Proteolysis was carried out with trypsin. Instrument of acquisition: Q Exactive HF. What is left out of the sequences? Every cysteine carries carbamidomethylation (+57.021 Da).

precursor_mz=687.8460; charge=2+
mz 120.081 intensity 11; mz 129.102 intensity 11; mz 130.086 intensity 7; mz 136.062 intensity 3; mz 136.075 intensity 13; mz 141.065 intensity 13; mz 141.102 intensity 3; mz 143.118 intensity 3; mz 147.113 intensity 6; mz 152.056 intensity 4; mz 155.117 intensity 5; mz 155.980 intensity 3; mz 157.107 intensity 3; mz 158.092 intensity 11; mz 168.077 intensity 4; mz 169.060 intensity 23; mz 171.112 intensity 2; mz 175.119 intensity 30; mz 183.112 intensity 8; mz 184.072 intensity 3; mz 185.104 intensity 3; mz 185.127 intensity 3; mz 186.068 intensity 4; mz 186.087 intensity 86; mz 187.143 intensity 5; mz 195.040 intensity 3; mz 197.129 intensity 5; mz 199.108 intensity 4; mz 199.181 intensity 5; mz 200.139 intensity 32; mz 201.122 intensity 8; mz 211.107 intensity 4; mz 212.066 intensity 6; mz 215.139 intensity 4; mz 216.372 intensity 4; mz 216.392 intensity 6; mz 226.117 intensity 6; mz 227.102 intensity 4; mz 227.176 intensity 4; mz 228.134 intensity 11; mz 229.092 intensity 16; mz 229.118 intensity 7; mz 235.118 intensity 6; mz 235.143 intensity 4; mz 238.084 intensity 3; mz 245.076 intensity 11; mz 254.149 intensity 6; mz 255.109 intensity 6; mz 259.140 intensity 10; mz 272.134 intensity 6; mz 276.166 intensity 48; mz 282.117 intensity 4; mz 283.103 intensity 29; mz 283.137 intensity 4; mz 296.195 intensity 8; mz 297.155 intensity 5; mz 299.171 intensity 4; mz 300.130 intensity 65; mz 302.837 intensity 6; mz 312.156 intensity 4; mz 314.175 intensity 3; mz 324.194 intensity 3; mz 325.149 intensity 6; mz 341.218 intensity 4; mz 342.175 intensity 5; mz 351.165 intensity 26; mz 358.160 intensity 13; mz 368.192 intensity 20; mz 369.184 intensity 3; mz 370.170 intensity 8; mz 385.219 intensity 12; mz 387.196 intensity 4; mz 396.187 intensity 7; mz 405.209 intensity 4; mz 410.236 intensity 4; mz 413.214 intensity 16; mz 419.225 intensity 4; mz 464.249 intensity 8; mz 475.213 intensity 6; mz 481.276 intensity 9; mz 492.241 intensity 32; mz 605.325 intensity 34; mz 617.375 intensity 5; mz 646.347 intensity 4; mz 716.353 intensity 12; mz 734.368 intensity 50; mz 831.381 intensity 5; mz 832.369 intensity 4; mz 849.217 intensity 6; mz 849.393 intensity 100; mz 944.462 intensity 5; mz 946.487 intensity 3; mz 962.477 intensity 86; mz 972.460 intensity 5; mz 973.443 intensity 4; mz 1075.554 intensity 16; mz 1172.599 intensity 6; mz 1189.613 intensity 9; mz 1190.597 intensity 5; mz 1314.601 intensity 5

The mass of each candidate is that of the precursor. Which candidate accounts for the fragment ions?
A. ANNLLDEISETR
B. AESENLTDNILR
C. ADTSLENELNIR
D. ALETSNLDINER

It is A, ANNLLDEISETR.

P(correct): 99%
Fragment annotation:
ion	m/z
y1-H2O	157.107
a2	158.092
b2-H2O	168.077
b2-NH3	169.060
y1	175.119
internal-IS-H2O	183.112
b2	186.087
internal-LL-CO	199.181
internal-NL-CO	200.139
internal-IS	201.122
internal-LL	227.176
internal-NL	228.134
internal-NN	229.092
internal-LD	229.118
internal-DE	245.076
y2-NH3	259.140
a3	272.134
y2	276.166
b3-H2O	282.117
b3-NH3	283.103
b3	300.130
internal-NLL	341.218
internal-NNL	342.175
internal-LDE	358.160
a4	385.219
y3-H2O	387.196
b4-NH3	396.187
y3	405.209
b4	413.214
y4-NH3	475.213
y4	492.241
y5	605.325
y6-H2O	716.353
y6	734.368
y7-H2O	831.381
y7-NH3	832.369
y7	849.393
y8-H2O	944.462
y8	962.477
y9	1075.554
y10	1189.613